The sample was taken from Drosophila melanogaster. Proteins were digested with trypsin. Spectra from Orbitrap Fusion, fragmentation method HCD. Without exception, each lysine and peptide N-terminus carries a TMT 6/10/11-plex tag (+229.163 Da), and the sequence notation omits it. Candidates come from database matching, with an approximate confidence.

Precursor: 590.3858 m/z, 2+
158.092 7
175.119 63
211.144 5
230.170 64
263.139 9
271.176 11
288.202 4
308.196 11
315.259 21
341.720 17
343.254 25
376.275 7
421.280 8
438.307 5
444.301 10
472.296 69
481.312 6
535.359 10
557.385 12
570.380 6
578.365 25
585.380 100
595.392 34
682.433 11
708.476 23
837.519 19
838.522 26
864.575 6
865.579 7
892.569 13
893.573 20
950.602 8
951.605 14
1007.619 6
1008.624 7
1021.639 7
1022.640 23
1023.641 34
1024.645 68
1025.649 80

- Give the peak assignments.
  175.119 y1 +R, 288.202 y2 +L, 595.392 y5 +PPL, 708.476 y6 +L, 837.519 y7 +E, 343.254 b1 +I, 472.296 b2 +E, 585.380 b3 +L, 682.433 b4 +P, 892.569 b6 +PL, 158.092 y1-NH3, 271.176 y2-NH3, 481.312 y4-NH3, 578.365 y5-NH3, 315.259 a1, 444.301 a2, 557.385 a3, 864.575 a6, 211.144 internal-LP, 308.196 internal-LPP, 421.280 internal-LPPL, 230.170 tag ion

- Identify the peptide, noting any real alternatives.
  IELPPLLR
Posterior probability: 0.99

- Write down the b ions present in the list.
  b1, b2, b3, b4 and b6.

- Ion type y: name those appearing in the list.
  y1, y2, y5, y6 and y7.